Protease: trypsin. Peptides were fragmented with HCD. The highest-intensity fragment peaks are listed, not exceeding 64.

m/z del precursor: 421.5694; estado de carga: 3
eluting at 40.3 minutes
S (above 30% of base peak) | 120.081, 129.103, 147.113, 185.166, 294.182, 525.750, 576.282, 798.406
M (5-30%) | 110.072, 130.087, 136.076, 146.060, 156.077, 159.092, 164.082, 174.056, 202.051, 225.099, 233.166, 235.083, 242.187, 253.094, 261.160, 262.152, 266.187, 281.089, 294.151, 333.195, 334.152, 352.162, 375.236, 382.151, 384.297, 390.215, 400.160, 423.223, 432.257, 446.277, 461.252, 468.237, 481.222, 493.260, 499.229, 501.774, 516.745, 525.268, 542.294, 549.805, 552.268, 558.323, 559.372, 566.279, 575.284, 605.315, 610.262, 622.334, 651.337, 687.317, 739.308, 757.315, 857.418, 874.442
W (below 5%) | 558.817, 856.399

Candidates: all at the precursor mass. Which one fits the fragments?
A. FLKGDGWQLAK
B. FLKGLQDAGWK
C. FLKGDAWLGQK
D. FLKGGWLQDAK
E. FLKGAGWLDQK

Choose B, FLKGLQDAGWK. The number of matched b and y ions is 6 for A, 10 for B, 6 for C, 6 for D and 6 for E.

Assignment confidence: almost certain, 99%
What each peak is:
mz,ion
147.11,y1
333.20,y2
390.22,y3
461.25,y4
576.28,y5
874.44,y8
501.77,y9^2+
558.32,y10^2+
261.16,b2
446.28,b4
129.10,y1-18
130.09,y1-17
687.32,y6-17
857.42,y8-17
493.26,y9-17^2+
549.81,y10-17^2+
233.17,a2
120.08,Imm-F
159.09,Imm-W